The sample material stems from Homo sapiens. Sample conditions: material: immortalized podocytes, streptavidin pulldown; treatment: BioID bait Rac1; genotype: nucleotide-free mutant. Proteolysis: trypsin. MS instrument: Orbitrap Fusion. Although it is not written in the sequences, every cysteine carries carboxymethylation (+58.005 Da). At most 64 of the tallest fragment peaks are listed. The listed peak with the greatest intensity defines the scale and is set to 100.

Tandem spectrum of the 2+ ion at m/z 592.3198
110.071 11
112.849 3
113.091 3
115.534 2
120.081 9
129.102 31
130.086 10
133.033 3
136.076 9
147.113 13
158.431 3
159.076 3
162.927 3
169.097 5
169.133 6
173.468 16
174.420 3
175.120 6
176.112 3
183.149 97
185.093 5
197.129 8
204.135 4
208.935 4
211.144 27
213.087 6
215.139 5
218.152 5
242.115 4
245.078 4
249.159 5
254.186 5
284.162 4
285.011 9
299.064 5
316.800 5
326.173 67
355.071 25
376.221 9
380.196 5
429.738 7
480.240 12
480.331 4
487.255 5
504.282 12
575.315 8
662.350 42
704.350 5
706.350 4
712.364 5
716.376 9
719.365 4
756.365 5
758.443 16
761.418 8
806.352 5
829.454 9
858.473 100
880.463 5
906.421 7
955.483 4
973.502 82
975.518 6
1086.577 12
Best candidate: PIDPVSAGASAAK
Chance of being right: 99%
Chemical formula: C51H86N14O18; Theoretical neutral mass: 1182.6245 Da; Precursor error: +0.5 ppm; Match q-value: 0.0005; Protein: Synaptojanin-2 (SYNJ2, O15056); Position in protein: 1448-1460; Observed mass: 1182.625 Da; Residues the ladder does not order: G8-A9, S10-A11
Identified fragments:
  129.102 y1-H2O
  130.086 y1-NH3
  147.113 y1
  159.076 SA internal
  169.133 PV-CO internal
  183.149 a2
  185.093 DP-CO internal
  197.129 PV internal
  211.144 b2
  213.087 DP internal
  218.152 y2
  284.162 PVS internal
  326.173 b3
  376.221 y4
  429.738 y10^2
  487.255 y11^2
  504.282 y6
  575.315 y7
  662.350 y8
  719.365 b8-H2O
  761.418 y9
  858.473 y10
  955.483 y11-H2O
  973.502 y11
  1086.577 y12